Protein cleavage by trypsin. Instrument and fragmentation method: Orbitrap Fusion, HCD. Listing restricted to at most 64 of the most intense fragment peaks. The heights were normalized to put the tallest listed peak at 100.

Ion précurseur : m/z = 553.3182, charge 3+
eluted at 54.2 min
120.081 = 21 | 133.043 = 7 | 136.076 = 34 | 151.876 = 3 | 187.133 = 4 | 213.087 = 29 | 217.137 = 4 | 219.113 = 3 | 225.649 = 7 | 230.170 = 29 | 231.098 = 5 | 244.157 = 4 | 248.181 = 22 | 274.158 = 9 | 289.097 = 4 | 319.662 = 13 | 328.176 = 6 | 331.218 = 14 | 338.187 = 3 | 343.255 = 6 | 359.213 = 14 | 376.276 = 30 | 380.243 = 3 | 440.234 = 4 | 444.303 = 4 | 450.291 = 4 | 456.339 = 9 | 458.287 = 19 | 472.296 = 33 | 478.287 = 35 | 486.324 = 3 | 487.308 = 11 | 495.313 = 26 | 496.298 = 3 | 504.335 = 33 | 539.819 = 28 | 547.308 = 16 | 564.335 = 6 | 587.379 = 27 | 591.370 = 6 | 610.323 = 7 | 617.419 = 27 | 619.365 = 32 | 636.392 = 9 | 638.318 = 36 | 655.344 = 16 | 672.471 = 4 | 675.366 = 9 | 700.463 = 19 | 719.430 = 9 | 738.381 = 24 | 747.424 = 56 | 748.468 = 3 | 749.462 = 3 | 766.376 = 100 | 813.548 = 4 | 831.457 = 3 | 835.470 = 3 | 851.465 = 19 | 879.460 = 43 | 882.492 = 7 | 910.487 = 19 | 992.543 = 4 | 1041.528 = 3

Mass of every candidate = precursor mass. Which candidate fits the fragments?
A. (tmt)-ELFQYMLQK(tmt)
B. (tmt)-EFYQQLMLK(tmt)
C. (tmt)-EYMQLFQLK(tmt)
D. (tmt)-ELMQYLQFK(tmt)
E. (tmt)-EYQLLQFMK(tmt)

Answer A: (tmt)-ELFQYMLQK(tmt).

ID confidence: secure, 99%
Ions assigned: 376.276 = y1, 504.335 = y2, 617.419 = y3, 359.213 = b1, 472.296 = b2, 619.365 = b3, 747.424 = b4, 910.487 = b5, 1041.528 = b6, 486.324 = y2-H2O, 487.308 = y2-NH3, 244.157 = y2-NH3++, 331.218 = a1, 444.303 = a2, 591.370 = a3, 719.430 = a4, 882.492 = a5, 120.081 = imm. F, 136.076 = imm. Y, 230.170 = cleaved tag